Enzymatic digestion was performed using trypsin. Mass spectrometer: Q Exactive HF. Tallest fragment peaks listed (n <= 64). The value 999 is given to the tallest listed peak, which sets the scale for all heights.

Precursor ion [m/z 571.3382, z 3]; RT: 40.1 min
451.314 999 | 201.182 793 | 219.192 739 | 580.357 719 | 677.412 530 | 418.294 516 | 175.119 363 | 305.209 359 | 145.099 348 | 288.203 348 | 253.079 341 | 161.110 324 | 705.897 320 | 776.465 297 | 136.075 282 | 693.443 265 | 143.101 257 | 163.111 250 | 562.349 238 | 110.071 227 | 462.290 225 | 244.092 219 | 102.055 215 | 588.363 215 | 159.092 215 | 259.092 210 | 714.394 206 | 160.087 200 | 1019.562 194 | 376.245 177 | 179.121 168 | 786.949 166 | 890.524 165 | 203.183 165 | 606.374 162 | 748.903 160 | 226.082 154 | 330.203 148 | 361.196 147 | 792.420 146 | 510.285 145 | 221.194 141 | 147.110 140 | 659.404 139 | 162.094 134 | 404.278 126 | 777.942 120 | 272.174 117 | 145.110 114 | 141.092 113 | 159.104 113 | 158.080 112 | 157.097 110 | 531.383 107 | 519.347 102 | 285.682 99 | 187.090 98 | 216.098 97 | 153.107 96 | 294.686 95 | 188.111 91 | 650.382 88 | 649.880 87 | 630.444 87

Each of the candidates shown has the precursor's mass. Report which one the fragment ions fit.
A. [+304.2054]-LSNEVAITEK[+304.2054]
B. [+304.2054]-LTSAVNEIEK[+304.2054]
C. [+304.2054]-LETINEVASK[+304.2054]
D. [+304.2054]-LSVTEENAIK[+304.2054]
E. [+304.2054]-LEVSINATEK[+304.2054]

B ([+304.2054]-LTSAVNEIEK[+304.2054]).

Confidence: almost certain, 99%
Explained peaks: {"102.055": "imm E", "418.294": "b1", "451.314": "y1", "519.347": "b2", "562.349": "y2-H2O", "580.357": "y2", "588.363": "b3-H2O", "606.374": "b3", "659.404": "b4-H2O", "677.412": "b4", "693.443": "y3", "890.524": "b6", "1019.562": "b7"}